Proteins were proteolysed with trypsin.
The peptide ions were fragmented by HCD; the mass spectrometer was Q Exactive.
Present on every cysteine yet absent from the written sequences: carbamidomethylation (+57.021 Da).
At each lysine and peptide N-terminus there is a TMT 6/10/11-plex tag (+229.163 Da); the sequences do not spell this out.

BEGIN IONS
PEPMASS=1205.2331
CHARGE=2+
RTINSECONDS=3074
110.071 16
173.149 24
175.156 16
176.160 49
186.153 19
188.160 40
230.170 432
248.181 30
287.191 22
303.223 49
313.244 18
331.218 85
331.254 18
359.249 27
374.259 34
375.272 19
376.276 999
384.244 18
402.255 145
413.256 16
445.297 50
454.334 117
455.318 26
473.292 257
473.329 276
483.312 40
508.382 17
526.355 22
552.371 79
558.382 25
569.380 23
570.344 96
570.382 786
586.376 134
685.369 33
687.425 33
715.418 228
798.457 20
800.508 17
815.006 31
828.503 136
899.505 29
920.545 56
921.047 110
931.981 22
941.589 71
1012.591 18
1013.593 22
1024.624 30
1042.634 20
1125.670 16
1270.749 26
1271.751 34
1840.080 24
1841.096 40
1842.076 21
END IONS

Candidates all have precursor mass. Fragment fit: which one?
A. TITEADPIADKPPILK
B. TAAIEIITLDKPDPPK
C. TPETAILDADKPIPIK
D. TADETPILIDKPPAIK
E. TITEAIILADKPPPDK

The answer is B. Ion matches (b and y): 2 for A, 14 for B, 2 for C, 3 for D and 3 for E.

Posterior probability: 99%
Explained peaks: 230.170 is tag ion; 303.223 is a1; 331.218 is b1; 359.249 is y1-NH3; 374.259 is a2; 376.276 is y1; 384.244 is b2-H2O; 402.255 is b2; 445.297 is a3; 455.318 is y2-H2O; 473.292 is b3; 473.329 is y2; 552.371 is y3-H2O; 558.382 is a4; 570.344 is internal-DKP; 570.382 is y3; 586.376 is b4; 685.369 is internal-DKPD; 687.425 is a5; 715.418 is b5; 800.508 is a6; 828.503 is b6; 920.545 is b13²⁺; 921.047 is b13²⁺ isotope; 941.589 is b7; 1024.624 is b8-H2O; 1042.634 is b8; 1270.749 is b10; 1271.751 is b10 isotope; 1840.080 is b13; 1841.096 is b13 isotope